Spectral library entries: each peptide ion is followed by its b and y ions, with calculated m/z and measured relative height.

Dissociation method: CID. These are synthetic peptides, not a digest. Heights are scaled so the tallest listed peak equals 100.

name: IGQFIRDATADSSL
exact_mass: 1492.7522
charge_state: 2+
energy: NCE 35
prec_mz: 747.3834
mass | norm. int. % | annotation
:-: | :-: | :-:
219.13 | 5 | y2
299.17 | 7 | b3
306.17 | 10 | y3
415.73 | 2 | b7²⁺
421.19 | 13 | y4
446.24 | 11 | b4
492.23 | 14 | y5
501.77 | 7 | b9²⁺
524.77 | 5 | y10²⁺
537.29 | 7 | b10²⁺
559.32 | 15 | b5
593.28 | 25 | y6
594.80 | 43 | b11²⁺
598.30 | 8 | y11²⁺
638.32 | 46 | b12²⁺
662.33 | 12 | y12²⁺
664.31 | 40 | y7
681.84 | 40 | b13²⁺
690.84 | 19 | y13²⁺
715.42 | 34 | b6
779.34 | 3 | y8
830.45 | 19 | b7
901.49 | 65 | b8
935.44 | 34 | y9
1002.54 | 65 | b9
1048.53 | 22 | y10
1073.57 | 100 | b10
1188.60 | 51 | b11
1195.60 | 11 | y11
1275.63 | 14 | b12
1362.66 | 2 | b13
1380.68 | 1 | y13
//

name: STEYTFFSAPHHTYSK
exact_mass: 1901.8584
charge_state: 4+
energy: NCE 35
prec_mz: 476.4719
mass | norm. int. % | annotation
:-: | :-: | :-:
189.09 | 7 | b2
318.13 | 3 | b3
343.17 | 8 | y9³⁺
386.69 | 3 | y6²⁺
392.19 | 61 | y10³⁺
435.22 | 39 | y7²⁺
441.22 | 19 | y11³⁺
469.21 | 3 | b12³⁺
470.74 | 6 | y8²⁺
514.25 | 99 | y9²⁺
529.25 | 10 | y13³⁺
557.25 | 1 | b14³⁺
572.27 | 24 | y14³⁺
582.24 | 18 | b5
586.26 | 3 | b15³⁺
587.79 | 100 | y10²⁺
605.95 | 6 | y15³⁺
634.78 | 1 | b11²⁺
661.32 | 17 | y11²⁺
711.84 | 8 | y12²⁺
729.31 | 19 | b6
//

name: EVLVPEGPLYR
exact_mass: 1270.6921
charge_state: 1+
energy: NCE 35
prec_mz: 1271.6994
mass | norm. int. % | annotation
:-: | :-: | :-:
548.32 | 3 | y4
605.34 | 100 | y5
831.44 | 18 | y7
930.50 | 6 | y8
1043.59 | 4 | y9
1097.59 | 1 | b10
1142.66 | 32 | y10
//

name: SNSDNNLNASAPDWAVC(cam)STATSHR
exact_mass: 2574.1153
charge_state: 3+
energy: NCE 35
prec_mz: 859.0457
mass | norm. int. % | annotation
:-: | :-: | :-:
312.18 | 2 | y2
399.21 | 3 | y3
404.14 | 1 | b4
460.21 | 3 | y8²⁺
500.26 | 5 | y4
509.74 | 3 | y9²⁺
518.18 | 3 | b5
545.26 | 5 | y10²⁺
571.29 | 3 | y5
632.23 | 5 | b6
638.30 | 11 | y11²⁺
672.34 | 4 | y6
695.81 | 4 | y12²⁺
744.34 | 53 | y13²⁺
745.31 | 18 | b7
759.37 | 10 | y7
779.86 | 37 | y14²⁺
823.37 | 73 | y15²⁺
915.91 | 100 | y17²⁺
919.41 | 12 | y8
930.39 | 6 | b9
972.46 | 40 | y18²⁺
1017.42 | 2 | b10
1018.47 | 6 | y9
1029.48 | 20 | y19²⁺
1086.50 | 21 | y20²⁺
1088.46 | 6 | b11
1089.51 | 8 | y10
1144.01 | 16 | y21²⁺
1187.53 | 13 | y22²⁺
1201.01 | 1 | b23²⁺
1275.59 | 4 | y11
1300.54 | 1 | b13
1487.67 | 2 | y13
1656.72 | 1 | b16
//

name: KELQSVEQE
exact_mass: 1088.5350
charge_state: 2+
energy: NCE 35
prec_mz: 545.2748
mass | norm. int. % | annotation
:-: | :-: | :-:
258.14 | 34 | b2
276.12 | 27 | y2
371.23 | 32 | b3
405.16 | 41 | y3
407.72 | 16 | b7²⁺
471.75 | 23 | b8²⁺
499.29 | 72 | b4
504.23 | 14 | y4
586.32 | 22 | b5
591.26 | 56 | y5
685.39 | 100 | b6
719.32 | 17 | y6
814.43 | 86 | b7
832.40 | 10 | y7
942.49 | 62 | b8
961.45 | 1 | y8
//

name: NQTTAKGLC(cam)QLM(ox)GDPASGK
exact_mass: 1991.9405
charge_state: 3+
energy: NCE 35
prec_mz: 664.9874
mass | norm. int. % | annotation
:-: | :-: | :-:
243.11 | 9 | b2
389.67 | 2 | y8²⁺
446.22 | 5 | y9²⁺
459.26 | 21 | y5
510.24 | 7 | y10²⁺
551.77 | 7 | b10²⁺
574.28 | 2 | y6
590.26 | 16 | y11²⁺
608.31 | 14 | b11²⁺
631.30 | 26 | y7
644.34 | 12 | b6
646.80 | 16 | y12²⁺
675.31 | 2 | y13²⁺
681.83 | 7 | b12²⁺
739.36 | 5 | y14²⁺
767.85 | 9 | b14²⁺
774.88 | 16 | y15²⁺
778.34 | 23 | y8
814.44 | 7 | b8
816.38 | 5 | b15²⁺
825.40 | 47 | y16²⁺
875.93 | 100 | y17²⁺
891.42 | 7 | y9
895.41 | 5 | b17²⁺
923.92 | 2 | b18²⁺
974.47 | 2 | b9
//

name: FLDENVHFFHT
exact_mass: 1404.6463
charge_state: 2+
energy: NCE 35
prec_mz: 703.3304
mass | norm. int. % | annotation
:-: | :-: | :-:
257.12 | 10 | y2
261.16 | 8 | b2
376.19 | 11 | b3
404.19 | 9 | y3
451.22 | 2 | y7²⁺
505.23 | 5 | b4
515.74 | 7 | y8²⁺
551.26 | 30 | y4
573.25 | 35 | y9²⁺
575.27 | 2 | b9²⁺
619.27 | 5 | b5
629.80 | 59 | y10²⁺
643.80 | 100 | b10²⁺
688.32 | 44 | y5
718.34 | 8 | b6
787.39 | 11 | y6
855.40 | 35 | b7
901.43 | 17 | y7
1002.47 | 15 | b8
1030.47 | 10 | y8
1145.50 | 32 | y9
1149.54 | 24 | b9
//